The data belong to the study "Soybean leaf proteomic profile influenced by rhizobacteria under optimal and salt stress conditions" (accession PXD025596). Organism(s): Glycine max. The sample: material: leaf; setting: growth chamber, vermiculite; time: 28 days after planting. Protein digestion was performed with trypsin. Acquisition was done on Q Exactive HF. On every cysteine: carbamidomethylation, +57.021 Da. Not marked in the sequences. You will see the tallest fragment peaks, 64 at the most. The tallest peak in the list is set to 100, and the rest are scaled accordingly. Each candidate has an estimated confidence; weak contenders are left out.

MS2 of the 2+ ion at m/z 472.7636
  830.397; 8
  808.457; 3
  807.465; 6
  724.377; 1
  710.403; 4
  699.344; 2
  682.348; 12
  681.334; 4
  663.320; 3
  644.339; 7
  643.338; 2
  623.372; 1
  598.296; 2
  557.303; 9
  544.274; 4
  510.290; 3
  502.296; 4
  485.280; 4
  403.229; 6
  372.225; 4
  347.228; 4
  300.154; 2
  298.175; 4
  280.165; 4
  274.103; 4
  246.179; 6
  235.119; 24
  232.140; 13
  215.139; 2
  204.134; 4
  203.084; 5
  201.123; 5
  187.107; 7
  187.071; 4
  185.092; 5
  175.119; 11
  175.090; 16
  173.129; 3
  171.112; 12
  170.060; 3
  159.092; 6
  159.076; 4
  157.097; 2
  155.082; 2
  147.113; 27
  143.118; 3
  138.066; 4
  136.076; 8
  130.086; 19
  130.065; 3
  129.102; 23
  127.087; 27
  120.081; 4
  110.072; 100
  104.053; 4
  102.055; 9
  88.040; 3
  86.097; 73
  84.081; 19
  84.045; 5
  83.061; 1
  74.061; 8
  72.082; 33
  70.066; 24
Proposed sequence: HPSIYTVK
Confidence: high, 99%
Calculated monoisotopic mass: 943.5127 Da; Precursor error: -0.1 ppm; Intensity explained: 65%; Cleavages seen: 7 of 7; Measured neutral mass: 943.513 Da; Order not shown by the fragments: none
Marked peaks:
Imm-P 70.066
Imm-V 72.082
Imm-T 74.061
Imm-K-NH3 84.081
Imm-L/I 86.097
Imm-H 110.072
y1-H2O 129.102
y1-NH3 130.086
Imm-Y 136.076
y1 147.113
int PS-CO 157.097
int SI-CO 173.129
int PS 185.092
int SI 201.123
b2 235.119
y2 246.179
int PSI-H2O 280.165
int PSI 298.175
y3 347.228
y4 510.290
b5 598.296
y5 623.372
b6-H2O 681.334
b6 699.344
y6 710.403
y7 807.465